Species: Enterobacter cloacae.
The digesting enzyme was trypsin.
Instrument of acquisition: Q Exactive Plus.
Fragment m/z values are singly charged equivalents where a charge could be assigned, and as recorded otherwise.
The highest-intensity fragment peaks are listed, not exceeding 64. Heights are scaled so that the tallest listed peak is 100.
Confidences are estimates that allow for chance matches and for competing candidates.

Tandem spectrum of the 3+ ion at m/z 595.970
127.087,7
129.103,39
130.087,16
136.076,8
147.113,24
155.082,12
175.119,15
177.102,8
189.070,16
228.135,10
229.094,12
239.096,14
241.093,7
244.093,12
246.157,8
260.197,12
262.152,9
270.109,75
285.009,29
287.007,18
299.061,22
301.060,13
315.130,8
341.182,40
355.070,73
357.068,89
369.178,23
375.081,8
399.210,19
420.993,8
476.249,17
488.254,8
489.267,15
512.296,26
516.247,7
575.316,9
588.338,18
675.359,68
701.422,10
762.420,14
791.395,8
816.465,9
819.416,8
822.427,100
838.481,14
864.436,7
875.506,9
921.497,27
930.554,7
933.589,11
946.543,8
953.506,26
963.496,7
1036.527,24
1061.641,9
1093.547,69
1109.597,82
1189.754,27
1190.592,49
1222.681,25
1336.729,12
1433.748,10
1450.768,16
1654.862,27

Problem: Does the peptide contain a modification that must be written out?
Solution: No modification to report.

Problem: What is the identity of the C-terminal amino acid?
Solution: Residue: lysine (K).

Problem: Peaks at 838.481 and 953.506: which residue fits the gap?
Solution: The difference is 115.025, which corresponds to aspartate (D), residue mass 115.027.

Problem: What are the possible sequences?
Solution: MGFNNLGVDHLVENVK [very strong]

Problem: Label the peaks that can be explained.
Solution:
1109.597	y10
129.103	y1-H2O
1654.862	y15
953.506	y8
1222.681	y11
147.113	y1
588.338	y5
1450.768	y13
130.087	y1-NH3
189.070	b2
489.267	y4
838.481	y7
1336.729	y12
701.422	y6
1433.748	y13-NH3
819.416	y15-NH3^2

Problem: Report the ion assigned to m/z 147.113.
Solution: The ion observed at m/z 147.113 is y1. It represents the last residue (K), charge 1+.

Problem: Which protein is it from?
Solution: Dihydroorotate dehydrogenase (quinone) (pyrD, A0A4Q2E839), residues 113 to 128.

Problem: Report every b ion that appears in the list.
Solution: b2.